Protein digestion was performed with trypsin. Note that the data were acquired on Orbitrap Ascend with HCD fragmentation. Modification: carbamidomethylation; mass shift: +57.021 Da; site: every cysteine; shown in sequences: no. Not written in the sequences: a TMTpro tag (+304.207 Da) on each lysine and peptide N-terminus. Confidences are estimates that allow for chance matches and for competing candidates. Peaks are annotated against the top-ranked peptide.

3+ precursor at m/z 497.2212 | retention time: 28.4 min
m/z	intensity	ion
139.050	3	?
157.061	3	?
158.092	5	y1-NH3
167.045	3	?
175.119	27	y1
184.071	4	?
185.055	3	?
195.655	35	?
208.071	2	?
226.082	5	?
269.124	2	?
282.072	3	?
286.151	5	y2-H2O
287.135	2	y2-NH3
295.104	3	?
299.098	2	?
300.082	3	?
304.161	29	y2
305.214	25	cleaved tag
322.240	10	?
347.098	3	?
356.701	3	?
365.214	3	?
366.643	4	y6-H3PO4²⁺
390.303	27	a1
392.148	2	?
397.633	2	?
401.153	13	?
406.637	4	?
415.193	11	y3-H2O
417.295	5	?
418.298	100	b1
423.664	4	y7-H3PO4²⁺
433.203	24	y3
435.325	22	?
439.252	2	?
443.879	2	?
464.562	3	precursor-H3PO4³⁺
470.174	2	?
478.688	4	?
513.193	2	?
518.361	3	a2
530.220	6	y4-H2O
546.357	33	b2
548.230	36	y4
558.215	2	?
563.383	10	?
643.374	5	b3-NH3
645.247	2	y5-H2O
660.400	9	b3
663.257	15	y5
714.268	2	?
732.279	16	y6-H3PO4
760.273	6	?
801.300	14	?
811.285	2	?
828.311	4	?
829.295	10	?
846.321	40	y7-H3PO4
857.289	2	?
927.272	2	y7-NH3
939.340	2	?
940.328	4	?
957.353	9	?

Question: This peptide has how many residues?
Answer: 9 residues long.

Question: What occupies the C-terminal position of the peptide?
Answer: Arginine, R.

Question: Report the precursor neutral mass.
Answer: Using (m/z − 1.00728) × 3, the mass is 1488.642 Da.

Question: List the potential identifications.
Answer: IQNS[+79.9663]DDEER, probability 99%

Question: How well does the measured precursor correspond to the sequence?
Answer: The computed m/z is 497.2212; the error is therefore 0.0 ppm.

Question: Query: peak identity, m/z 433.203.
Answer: Ion: y3. m/z: 433.203. Corresponds to the last 3 residues (EER), charge 1+.